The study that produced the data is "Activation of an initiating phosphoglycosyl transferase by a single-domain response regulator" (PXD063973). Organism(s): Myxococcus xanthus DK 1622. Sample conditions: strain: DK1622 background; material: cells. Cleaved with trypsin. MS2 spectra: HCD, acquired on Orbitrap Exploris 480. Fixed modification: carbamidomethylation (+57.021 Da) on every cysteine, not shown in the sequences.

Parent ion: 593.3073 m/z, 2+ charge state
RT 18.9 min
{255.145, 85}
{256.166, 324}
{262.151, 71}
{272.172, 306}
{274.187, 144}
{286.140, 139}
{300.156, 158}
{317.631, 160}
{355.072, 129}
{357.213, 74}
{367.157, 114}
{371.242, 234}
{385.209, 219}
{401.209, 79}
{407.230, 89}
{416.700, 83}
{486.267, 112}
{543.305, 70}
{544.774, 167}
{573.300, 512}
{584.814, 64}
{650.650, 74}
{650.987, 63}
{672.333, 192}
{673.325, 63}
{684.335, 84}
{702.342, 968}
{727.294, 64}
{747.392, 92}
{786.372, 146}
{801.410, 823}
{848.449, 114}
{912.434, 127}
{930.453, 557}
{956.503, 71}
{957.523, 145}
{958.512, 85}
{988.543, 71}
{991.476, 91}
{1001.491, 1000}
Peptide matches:
- ALAEVESDVPR, probability 0.99
Formula: C50H84N14O19 | Precursor mass error: -3.1 ppm | Explained intensity: 69% | Bond coverage: 8 of 10 | Protein: Uncharacterized protein (MXAN_1142, Q1DD71) | Residues: 208-218
Peak identities:
255.145	y2-NH3
256.166	b3
272.172	y2
300.156	AEV internal
357.213	a4
371.242	y3
385.209	b4
401.209	y7++
486.267	y4
573.300	y5
684.335	y6-H2O
702.342	y6
801.410	y7
912.434	y8-H2O
930.453	y8
1001.491	y9